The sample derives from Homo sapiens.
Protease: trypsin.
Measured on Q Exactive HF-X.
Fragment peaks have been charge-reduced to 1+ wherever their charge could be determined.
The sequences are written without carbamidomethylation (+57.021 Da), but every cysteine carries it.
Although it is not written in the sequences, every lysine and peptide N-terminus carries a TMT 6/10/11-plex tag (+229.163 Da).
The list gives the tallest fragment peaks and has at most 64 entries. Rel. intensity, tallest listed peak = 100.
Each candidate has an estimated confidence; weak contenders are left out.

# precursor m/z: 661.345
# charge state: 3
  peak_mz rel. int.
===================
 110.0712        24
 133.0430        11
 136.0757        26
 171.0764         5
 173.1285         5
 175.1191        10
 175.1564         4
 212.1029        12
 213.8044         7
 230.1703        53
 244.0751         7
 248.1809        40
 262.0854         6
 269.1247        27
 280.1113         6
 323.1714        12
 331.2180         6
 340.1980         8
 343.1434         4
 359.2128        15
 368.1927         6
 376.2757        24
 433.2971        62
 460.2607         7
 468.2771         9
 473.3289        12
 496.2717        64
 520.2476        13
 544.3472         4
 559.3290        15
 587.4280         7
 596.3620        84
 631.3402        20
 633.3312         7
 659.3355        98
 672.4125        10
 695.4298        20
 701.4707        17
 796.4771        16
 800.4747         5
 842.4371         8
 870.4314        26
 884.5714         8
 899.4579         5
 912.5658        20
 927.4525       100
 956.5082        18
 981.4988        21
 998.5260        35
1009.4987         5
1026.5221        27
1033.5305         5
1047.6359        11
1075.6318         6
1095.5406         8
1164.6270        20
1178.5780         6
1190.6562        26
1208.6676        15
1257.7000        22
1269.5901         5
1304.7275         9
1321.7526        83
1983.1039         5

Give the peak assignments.
376.2757	y1
433.2971	y2
596.3620	y3
695.4298	y4
796.4771	y5
956.5082	y6
359.2128	b1
496.2717	b2
659.3355	b3
870.4314	b5
927.4525	b6
1026.5221	b7
1009.4987	b7-NH3
1269.5901	b9-H2O
331.2180	a1
468.2771	a2
631.3402	a3
842.4371	a5
899.4579	a6
998.5260	a7
212.1029	PN internal
244.0751	CT-H2O internal
262.0854	CT internal
269.1247	PNG internal
368.1927	PNGV internal
110.0712	immonium H
133.0430	immonium C(cam)
136.0757	immonium Y
230.1703	cleaved tag

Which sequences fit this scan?
1. EHYPNGVCTVYGK: 99%

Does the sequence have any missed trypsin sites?
No site was missed.